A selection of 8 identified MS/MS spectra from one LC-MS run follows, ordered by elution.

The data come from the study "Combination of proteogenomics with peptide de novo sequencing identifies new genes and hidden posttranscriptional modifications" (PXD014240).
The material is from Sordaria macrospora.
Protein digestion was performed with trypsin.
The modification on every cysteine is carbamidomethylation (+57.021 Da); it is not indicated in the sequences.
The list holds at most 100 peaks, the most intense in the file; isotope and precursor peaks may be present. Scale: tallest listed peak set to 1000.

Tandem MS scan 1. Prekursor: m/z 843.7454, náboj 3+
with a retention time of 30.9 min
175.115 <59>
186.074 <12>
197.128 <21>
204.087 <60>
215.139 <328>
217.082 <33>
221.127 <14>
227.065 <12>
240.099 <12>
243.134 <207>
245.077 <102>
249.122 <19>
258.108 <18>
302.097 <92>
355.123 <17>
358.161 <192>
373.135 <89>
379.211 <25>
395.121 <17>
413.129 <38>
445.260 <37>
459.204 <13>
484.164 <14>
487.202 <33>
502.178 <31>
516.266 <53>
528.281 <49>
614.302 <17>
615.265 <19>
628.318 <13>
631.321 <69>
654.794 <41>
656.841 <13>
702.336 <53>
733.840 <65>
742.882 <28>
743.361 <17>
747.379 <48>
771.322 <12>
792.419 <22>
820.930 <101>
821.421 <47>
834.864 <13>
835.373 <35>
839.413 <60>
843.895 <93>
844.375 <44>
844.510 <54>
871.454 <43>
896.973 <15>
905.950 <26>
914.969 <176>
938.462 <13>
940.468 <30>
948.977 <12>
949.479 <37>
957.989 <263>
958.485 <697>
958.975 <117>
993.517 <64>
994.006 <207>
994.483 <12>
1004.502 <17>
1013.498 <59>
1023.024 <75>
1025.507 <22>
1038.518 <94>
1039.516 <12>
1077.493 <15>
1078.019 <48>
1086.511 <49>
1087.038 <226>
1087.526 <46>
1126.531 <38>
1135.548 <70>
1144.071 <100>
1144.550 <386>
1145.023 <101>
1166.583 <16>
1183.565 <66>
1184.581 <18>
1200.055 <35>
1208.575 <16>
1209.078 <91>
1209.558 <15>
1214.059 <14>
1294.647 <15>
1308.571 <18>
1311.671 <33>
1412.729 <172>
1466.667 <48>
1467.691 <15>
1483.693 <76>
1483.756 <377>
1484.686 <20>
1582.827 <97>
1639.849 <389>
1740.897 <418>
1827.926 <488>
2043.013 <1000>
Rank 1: LEDEGASSTGVATGAQPVVEGENRR (near certain, 99%)
Modifications: none | Chemical formula: C102H169N33O42 | Calculated monoisotopic mass: 2528.2103 Da | Protein match: DSC E3 ubiquitin ligase complex subunit 2 (SMACR_08437, A0A8S8ZX99)
Interpreted peaks:
internal PV 197.128
a2 215.139
internal ED-CO 217.082
internal ED-H2O 227.065
internal EGA-H2O 240.099
b2 243.134
internal ED 245.077
internal EGA 258.108
internal DEG 302.097
b3 358.161
internal DEGA 373.135
y3 445.260
b4 487.202
y9++ 528.281
y5-NH3 614.302
b6 615.265
y5 631.321
b8-H2O 771.322
y18-NH3++ 905.950
y19-H2O++ 948.977
y19-NH3++ 949.479
y19++ 957.989
y20++ 993.517
y21-NH3++ 1013.498
y9-NH3 1038.518
y9-NH3 13C 1039.516
y22-NH3++ 1078.019
y23-NH3++ 1135.548
y10-NH3 1166.583
y24-NH3++ 1200.055
y24++ 1208.575
y12-NH3 1294.647
y12 1311.671
y13 1412.729
y14 1483.756
y15 1582.827
y16 1639.849
y17 1740.897
y18 1827.926
y21 2043.013

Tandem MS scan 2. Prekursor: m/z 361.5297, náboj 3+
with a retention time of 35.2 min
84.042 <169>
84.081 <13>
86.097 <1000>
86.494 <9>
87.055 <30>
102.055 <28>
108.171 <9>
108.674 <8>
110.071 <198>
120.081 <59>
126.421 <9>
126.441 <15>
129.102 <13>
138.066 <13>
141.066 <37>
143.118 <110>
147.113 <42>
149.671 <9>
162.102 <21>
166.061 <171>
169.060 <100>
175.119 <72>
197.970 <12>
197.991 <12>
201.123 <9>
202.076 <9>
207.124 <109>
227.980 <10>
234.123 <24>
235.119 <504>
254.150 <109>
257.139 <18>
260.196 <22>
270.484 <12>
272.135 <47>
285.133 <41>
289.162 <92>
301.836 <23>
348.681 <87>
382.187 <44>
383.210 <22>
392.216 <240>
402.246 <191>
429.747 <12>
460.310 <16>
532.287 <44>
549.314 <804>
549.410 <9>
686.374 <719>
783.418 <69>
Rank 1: EGIPHFLNR (near certain, 99%)
Modifications: none | Chemical formula: C49H75N15O13 | Calculated monoisotopic mass: 1081.5669 Da | Protein match: Hcy-binding domain-containing protein (SMACR_01479, A0A8S8ZT91)
Interpreted peaks:
imm. L/I 86.097
imm. N 87.055
a1 102.055
imm. H 110.071
imm. F 120.081
b2-H2O 169.060
y1 175.119
internal PH-CO 207.124
internal PH 235.119
internal HF-CO 257.139
y2-NH3 272.135
internal HF 285.133
y2 289.162
internal PHF 382.187
y6++ 392.216
y3 402.246
y4-NH3 532.287
y4 549.314
y5 686.374
y6 783.418

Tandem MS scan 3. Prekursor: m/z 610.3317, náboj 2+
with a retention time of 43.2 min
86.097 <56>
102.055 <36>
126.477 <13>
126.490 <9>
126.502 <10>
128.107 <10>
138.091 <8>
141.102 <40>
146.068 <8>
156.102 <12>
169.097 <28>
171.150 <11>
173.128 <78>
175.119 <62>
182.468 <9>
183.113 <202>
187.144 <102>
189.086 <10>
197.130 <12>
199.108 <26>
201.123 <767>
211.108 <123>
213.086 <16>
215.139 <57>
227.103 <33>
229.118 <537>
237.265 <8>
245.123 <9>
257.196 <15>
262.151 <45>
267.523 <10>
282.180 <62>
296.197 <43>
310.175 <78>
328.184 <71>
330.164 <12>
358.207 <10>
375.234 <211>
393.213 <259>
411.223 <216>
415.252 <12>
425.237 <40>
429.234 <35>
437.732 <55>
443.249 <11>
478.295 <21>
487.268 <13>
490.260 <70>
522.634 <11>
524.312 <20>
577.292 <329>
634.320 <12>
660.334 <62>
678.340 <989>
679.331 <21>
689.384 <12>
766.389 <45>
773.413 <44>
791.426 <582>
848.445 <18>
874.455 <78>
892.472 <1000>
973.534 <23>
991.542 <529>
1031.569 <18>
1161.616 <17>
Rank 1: EVVTLTSDLSR (near certain, 99%)
Modifications: none | Chemical formula: C51H90N14O20 | Calculated monoisotopic mass: 1218.6456 Da | Protein match: Uncharacterized protein (SMACR_01267, A0A8S9A063)
Interpreted peaks:
imm. L/I 86.097
a1 102.055
y1 175.119
internal TL-CO 187.144
internal TS 189.086
internal TL-H2O 197.130
a2 201.123
b2-H2O 211.108
internal TL 215.139
b2 229.118
y2-NH3 245.123
y2 262.151
b3-H2O 310.175
b3 328.184
y3-NH3 358.207
y3 375.234
b4-H2O 411.223
internal VTLT 415.252
b4 429.234
y8-H2O++ 437.732
y9-H2O++ 487.268
y4 490.260
b5-H2O 524.312
y5 577.292
y6-H2O 660.334
y6 678.340
y7-H2O 773.413
y7 791.426
y8-H2O 874.455
y8 892.472
y9-H2O 973.534
y9 991.542

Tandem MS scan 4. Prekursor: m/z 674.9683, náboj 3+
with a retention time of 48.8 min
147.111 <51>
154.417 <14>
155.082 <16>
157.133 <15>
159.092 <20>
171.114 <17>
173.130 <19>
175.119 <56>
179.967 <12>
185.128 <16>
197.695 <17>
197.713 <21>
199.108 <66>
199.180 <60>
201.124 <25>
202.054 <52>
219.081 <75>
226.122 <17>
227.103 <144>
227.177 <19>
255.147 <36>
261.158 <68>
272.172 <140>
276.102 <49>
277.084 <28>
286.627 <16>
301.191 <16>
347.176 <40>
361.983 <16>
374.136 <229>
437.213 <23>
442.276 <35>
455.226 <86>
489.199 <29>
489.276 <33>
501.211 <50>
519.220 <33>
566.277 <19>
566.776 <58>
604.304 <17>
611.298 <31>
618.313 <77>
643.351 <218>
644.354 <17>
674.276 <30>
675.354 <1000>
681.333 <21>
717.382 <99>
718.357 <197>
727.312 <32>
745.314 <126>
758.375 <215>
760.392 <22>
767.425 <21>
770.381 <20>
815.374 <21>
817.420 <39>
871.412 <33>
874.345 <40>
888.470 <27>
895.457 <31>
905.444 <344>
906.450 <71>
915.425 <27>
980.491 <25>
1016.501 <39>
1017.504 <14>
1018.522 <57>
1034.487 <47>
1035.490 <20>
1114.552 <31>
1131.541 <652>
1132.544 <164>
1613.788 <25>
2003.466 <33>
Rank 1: AM[+15.9949]GVGSPEM[+15.9949]PEFDSNGLPR (near certain, 99%)
Modifications: oxidation on M2 and oxidation on M9 | Chemical formula: C84H131N23O31S2 | Calculated monoisotopic mass: 2021.8823 Da | Protein match: Dynactin subunit (SMACR_01640, A0A8S9A536)
Interpreted peaks:
b2-CH4SO 155.082
internal GL 171.114
y1 175.119
internal PE-CO 199.108
b2 219.081
internal PE 227.103
y2-NH3 255.147
y2 272.172
b3 276.102
internal EM[+15.9949] 277.084
internal PEM[+15.9949] 374.136
y4 442.276
b6-CH4SO 455.226
internal PEFD 489.199
b6-H2O 501.211
b6 519.220
y10++ 566.277
y6 643.351
y6 13C 644.354
b8-H2O 727.312
b8 745.314
y7 758.375
b9-H2O 874.345
y8 905.444
y8 13C 906.450
y9 1034.487
y9 13C 1035.490
y10 1131.541
y10 13C 1132.544

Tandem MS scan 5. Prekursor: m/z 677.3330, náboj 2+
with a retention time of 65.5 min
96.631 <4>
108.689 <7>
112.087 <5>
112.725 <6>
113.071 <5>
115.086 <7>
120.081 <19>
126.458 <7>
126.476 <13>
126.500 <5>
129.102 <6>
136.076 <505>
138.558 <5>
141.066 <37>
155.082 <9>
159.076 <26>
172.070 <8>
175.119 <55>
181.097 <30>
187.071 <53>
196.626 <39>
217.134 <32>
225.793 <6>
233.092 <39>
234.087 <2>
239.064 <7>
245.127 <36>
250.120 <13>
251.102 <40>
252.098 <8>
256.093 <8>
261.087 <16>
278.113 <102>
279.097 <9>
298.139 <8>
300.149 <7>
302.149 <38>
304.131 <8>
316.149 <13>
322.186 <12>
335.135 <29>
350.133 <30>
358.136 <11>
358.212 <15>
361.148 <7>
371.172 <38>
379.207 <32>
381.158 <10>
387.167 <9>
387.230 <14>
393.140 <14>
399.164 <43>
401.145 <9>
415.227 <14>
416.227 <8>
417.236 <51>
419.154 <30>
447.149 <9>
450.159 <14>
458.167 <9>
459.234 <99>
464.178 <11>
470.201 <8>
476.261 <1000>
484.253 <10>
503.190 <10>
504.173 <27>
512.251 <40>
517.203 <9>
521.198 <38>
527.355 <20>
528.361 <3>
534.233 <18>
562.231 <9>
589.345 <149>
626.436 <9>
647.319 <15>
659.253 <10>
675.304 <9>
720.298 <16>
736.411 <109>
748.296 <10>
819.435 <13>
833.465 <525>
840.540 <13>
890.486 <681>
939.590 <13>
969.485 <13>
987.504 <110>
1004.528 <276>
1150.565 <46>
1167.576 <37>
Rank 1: ADYNGPFLPGFR (near certain, 99%)
Modifications: none | Chemical formula: C64H88N16O17 | Calculated monoisotopic mass: 1352.6513 Da | Protein match: 4-hydroxyphenylpyruvate dioxygenase (SMACR_02511, A0A8S8ZMY4)
Interpreted peaks:
imm. R-NH3 112.087
imm. F 120.081
imm. Y 136.076
internal GP 155.082
a2 159.076
internal NG 172.070
y1 175.119
b2 187.071
internal PF-CO 217.134
internal PF 245.127
internal YN-CO 250.120
internal DY-CO 251.102
internal YN 278.113
internal DY 279.097
internal GPF 302.149
y2 322.186
internal YNG 335.135
b3 350.133
internal PFL 358.212
y3 379.207
internal DYN 393.140
y7++ 417.236
b4-NH3 447.149
internal DYNG 450.159
y4-NH3 459.234
b4 464.178
y4 476.261
b5-H2O 503.190
b5-NH3 504.173
b5 521.198
y5 589.345
y6 736.411
b7-NH3 748.296
y7 833.465
y8 890.486
y9-NH3 987.504
y9 1004.528
y10-NH3 1150.565

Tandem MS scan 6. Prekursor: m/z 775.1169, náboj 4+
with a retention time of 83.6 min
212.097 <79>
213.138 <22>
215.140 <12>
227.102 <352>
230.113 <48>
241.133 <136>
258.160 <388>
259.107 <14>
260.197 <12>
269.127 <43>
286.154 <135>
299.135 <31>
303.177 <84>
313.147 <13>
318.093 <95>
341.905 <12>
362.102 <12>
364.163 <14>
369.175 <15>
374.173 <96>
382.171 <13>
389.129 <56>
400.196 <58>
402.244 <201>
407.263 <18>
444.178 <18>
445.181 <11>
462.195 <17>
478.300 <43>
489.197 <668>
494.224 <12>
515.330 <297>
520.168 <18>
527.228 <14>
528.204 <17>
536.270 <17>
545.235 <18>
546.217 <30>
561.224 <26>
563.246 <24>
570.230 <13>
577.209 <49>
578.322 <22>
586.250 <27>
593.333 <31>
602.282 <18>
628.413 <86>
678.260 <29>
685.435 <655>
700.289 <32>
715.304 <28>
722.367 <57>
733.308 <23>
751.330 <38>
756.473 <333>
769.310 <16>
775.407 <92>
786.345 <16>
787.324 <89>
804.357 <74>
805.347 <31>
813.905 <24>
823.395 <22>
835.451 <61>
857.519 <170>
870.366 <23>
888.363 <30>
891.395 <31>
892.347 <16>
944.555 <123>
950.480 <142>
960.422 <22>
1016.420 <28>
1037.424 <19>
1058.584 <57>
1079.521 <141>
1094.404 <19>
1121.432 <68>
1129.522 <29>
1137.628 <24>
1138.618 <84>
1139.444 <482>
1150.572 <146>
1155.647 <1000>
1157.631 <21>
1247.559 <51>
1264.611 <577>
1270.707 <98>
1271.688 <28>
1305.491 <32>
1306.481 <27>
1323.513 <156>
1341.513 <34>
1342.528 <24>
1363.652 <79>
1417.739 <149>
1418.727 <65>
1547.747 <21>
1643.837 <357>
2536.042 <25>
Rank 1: QTTMTSTASDDMAIPEFDPNSTAGILVQR (near certain, 99%)
Modifications: none | Chemical formula: C129H209N35O49S2 | Calculated monoisotopic mass: 3096.4380 Da | Protein match: PH domain-containing protein (SMACR_06313, A0A8S9A2Y7)
Interpreted peaks:
internal PE 227.102
b2 230.113
y2-NH3 286.154
internal PNS 299.135
y2 303.177
b3-H2O 313.147
internal SDD 318.093
internal DDM 362.102
internal PEF 374.173
internal ASDD 389.129
y3 402.244
b4 462.195
internal PEFD 489.197
y4 515.330
b5-H2O 545.235
b5-NH3 546.217
b5 563.246
y11++ 578.322
internal PEFDP 586.250
y5 628.413
y6 685.435
internal PEFDPN 700.289
b7-H2O 733.308
b7 751.330
y7 756.473
b8-H2O 804.357
b8-NH3 805.347
y15-NH3++ 813.905
y8 857.519
b9-H2O 891.395
y9 944.555
y10 1058.584
b11-H2O 1121.432
y11-H2O 1137.628
y11-NH3 1138.618
b11 1139.444
y11 1155.647
b13-H2O 1323.513
b13 1341.513
y13 1417.739
y15 1643.837
Probable co-eluting peptide: WVNAEDIEDAFLK [z=2] - y2 260.197, b3 400.196, y3 407.263, y4 478.300, b6 715.304, y6 722.367, y7 835.451, y8 950.480, y9 1079.521, y11 1264.611

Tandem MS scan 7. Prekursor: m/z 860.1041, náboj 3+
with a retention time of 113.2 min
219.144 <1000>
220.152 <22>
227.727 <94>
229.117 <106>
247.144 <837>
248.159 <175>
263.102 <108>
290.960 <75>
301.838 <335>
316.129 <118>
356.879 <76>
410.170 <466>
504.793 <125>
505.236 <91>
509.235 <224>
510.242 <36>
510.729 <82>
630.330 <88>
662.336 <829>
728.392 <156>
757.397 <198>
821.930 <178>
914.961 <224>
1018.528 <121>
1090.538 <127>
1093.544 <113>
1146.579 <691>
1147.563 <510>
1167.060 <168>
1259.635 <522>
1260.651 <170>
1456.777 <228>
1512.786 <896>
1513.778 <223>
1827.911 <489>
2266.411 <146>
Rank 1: VFFDIEWEGPVLGANNKPTSETK (very likely, 90%)
Modifications: none | Chemical formula: C118H176N28O37 | Calculated monoisotopic mass: 2577.2751 Da | Protein match: Peptidyl-prolyl cis-trans isomerase (SMACR_01404, A0A8S8ZUD7)
Interpreted peaks:
internal DI 229.117
b2 247.144
y2 248.159
internal FD 263.102
internal EW 316.129
internal FFD 410.170
b4 509.235
b4 13C 510.242
y12++ 630.330
y6 662.336
y14++ 728.392
y9 1018.528
y11 1146.579
y12 1259.635
y15 1512.786
y15 13C 1513.778
y17 1827.911

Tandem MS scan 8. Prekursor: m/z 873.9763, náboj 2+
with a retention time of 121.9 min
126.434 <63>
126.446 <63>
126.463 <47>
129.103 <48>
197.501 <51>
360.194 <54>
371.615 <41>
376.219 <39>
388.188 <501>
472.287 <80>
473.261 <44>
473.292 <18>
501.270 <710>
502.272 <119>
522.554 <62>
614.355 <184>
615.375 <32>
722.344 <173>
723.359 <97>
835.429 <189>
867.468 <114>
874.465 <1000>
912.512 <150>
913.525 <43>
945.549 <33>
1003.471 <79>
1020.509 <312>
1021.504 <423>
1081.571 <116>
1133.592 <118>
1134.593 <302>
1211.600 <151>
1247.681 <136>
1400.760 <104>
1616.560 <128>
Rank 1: [-17.0265]-QYLLLINALSCVQTK (near certain, 99%)
Modifications: cyclisation to pyroglutamate on the N-terminus | Chemical formula: C79H131N19O23S | Calculated monoisotopic mass: 1745.9386 Da | Protein match: Nucleoporin NUP120 (SMACR_04276, A0A8S8ZYE1)
Interpreted peaks:
y1-H2O 129.103
a3 360.194
y3 376.219
b3 388.188
b4 501.270
b4 13C 502.272
b5 614.355
y6 722.344
y7 835.429
b8 912.512
y9-NH3 1003.471
y9 1020.509
y10 1133.592